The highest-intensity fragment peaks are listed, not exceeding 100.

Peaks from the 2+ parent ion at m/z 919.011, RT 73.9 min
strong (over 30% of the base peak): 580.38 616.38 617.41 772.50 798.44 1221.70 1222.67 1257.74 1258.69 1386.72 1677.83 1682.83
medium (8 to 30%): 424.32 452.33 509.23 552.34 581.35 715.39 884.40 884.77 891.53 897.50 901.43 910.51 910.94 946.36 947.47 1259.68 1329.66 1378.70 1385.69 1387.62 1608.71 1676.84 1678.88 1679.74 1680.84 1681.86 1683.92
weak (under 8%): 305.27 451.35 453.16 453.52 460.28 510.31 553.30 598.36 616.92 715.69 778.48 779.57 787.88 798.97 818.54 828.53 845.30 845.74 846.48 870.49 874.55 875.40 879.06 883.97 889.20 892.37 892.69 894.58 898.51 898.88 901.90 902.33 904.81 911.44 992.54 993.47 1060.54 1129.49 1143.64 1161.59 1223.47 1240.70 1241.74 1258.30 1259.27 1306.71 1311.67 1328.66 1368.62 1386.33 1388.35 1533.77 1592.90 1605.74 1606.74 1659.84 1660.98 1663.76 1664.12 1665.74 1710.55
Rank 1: (tmtpro)-FGAPTITNDGVTIAR [0.99]
Matched intensity: 26%
Backbone bonds with an ion: 8 of 14
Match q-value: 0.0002
Assigned peaks: 616.38 [y6], 1257.74 [y12], 580.38 [b3], 1221.70 [b9], 452.33 [b1], 552.34 [a3], 509.23 [b2], 1385.69 [y14], 891.53 [b6], 424.32 [a1], 510.31 [b2+i], 892.37 [b6+i], 453.16 [b1+i], 992.54 [b7], 778.48 [b5], 874.55 [b6-17], 828.53 [y8-17], 1240.70 [y12-17], 1328.66 [y13], 1311.67 [y13-17], 460.28 [y4], 598.36 [y6-18], 1241.74 [y12-17+i], 1143.64 [y11-17]

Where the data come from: Sample organism: Streptomyces formicae. Conditions of this sample: material: whole-cell biomass; medium: SFM agar; time: 5 days growth. The peptides come from proteins digested with trypsin. Spectra were acquired by CID fragmentation; the instrument was Orbitrap Eclipse. Expect fragment mass errors of up to 0.5 m/z.